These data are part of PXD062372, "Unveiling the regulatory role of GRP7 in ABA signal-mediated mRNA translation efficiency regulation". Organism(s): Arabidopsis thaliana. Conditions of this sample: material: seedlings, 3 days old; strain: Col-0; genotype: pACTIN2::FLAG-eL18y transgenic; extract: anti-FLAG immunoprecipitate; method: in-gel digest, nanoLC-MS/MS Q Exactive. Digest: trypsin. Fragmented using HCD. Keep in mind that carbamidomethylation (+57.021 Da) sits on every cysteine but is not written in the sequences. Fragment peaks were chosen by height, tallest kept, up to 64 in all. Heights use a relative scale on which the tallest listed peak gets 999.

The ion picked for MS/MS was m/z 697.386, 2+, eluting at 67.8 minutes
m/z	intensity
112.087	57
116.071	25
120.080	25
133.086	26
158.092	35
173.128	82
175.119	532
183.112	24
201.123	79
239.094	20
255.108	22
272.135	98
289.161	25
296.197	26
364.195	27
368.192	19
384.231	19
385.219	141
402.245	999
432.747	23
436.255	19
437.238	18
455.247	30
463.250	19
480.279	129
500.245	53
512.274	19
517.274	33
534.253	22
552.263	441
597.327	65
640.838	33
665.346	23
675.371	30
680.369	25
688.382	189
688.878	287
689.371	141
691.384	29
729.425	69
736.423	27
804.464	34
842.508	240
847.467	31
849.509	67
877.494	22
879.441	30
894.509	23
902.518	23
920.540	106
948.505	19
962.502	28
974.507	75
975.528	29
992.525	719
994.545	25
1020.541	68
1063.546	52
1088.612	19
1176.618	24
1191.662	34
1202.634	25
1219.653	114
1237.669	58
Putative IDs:
1. LSLTDIVIDINR plus a sodium ion in place of a proton (+21.982 Da), site not determined | 90%
Annotated peaks: imm R-NH3 112.087 | y1-NH3+ 158.092 | a2+ 173.128 | y1+ 175.119 | b2-H2O+ 183.112 | b2+ 201.123 | y2-NH3+ 272.135 | y2+ 289.161 | b3-H2O+ 296.197 | y3-NH3+ 385.219 | y3+ 402.245 | int D(+21.98)IVI 463.250 | y4-NH3+ 500.245 | y4+ 517.274 | b5-H2O+ 534.253 | b5+ 552.263 | y10++ 597.327 | y11++ 640.838 | b6+ 665.346 | prec-H2O++ 688.382 | prec-NH3++ 688.878 | y6+ 729.425 | y7+ 842.508 | a8+ 849.509 | b8+ 877.494 | b9-H2O+ 974.507 | b9+ 992.525 | y9-NH3+ 1063.546 | y10-NH3+ 1176.618 | a11+ 1191.662 | b11-NH3+ 1202.634 | b11+ 1219.653